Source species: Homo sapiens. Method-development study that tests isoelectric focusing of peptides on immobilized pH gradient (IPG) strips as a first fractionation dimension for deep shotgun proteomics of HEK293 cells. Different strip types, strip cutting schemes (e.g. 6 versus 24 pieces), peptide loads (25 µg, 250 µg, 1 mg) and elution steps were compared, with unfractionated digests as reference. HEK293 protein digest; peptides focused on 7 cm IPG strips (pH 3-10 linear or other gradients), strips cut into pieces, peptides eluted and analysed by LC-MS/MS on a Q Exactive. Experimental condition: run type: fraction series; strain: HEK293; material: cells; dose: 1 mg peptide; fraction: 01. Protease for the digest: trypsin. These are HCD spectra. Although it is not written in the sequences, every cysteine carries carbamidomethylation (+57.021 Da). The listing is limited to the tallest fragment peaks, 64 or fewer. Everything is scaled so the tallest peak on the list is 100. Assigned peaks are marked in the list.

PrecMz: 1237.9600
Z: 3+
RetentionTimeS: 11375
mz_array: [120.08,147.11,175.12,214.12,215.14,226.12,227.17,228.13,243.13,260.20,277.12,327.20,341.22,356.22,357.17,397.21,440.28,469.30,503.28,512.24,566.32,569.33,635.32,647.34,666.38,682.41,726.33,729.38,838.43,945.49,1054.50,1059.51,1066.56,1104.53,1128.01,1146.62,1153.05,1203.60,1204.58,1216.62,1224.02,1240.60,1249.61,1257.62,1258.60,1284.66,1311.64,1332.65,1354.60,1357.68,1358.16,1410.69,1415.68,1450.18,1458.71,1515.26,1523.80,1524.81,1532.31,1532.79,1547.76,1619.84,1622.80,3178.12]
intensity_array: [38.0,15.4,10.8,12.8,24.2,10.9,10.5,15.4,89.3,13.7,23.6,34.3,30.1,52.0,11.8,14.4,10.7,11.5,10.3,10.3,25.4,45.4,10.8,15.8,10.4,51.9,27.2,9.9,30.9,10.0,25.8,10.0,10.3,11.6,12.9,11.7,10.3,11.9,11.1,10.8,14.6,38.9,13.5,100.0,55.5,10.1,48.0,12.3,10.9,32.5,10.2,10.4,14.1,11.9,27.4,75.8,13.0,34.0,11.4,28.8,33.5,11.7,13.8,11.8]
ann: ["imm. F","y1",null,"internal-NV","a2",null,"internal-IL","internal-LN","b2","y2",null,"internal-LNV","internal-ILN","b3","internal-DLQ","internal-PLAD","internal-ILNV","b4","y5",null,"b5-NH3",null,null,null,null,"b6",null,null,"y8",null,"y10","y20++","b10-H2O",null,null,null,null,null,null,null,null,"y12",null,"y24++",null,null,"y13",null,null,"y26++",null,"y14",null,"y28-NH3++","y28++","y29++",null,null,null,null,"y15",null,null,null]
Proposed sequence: LEILNVLSDSLPLADDVDLQHVASVTDSFTGADLK isolated at M+1 (confidence 90%)
Modifications: none | Formula: C163H264N40O58 | Explained intensity: 64% | Bond coverage: 17 of 34 | Protein's organism: Homo sapiens